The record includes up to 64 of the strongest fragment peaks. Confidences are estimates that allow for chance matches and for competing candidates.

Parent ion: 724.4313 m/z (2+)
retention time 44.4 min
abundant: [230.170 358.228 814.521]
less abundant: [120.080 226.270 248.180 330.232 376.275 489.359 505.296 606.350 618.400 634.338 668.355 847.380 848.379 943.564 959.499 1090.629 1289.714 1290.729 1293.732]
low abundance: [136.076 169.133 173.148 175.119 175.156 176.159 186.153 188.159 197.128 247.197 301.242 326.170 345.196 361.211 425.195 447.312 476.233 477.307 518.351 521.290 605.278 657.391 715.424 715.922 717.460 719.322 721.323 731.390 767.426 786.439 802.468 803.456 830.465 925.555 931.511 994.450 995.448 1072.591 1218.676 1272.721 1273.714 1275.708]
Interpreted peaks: 120.08 imm F, 169.13 PV-28 internal, 197.13 PV internal, 230.17 intact tag, 326.17 EPV internal, 330.23 a1, 358.23 b1, 376.28 y1, 489.36 y2, 505.30 b2, 618.40 y3, 634.34 b3, 715.42 p-18(2+), 715.92 p-17(2+), 731.39 b4, 802.47 a5, 814.52 y5, 830.47 b5, 925.56 y6-18, 931.51 a6, 943.56 y6, 959.50 b6, 1072.59 b7, 1090.63 y7
ID: (tmt)-QFEPVEIK(tmt)
How sure: firm, 99%
Chemical formula: C62[13C]8H112N12[15N]2O18; Precursor error: -0.5 ppm; Matched intensity: 66%; Backbone bonds with an ion: 7 of 7; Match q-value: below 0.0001; From protein: Protein SPT2 homolog (SPTY2D1, Q68D10); Protein positions: 180-187; Stretches of unproven order: none

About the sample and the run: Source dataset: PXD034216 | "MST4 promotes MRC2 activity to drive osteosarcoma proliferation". The sample was obtained from Homo sapiens. Sample conditions: strain: SaOS-2; material: osteosarcoma cells; tmt mix: MST4 overexpression and empty vector control, three replicates each. Digestion enzyme: trypsin. Spectra were recorded on Orbitrap Fusion using HCD fragmentation.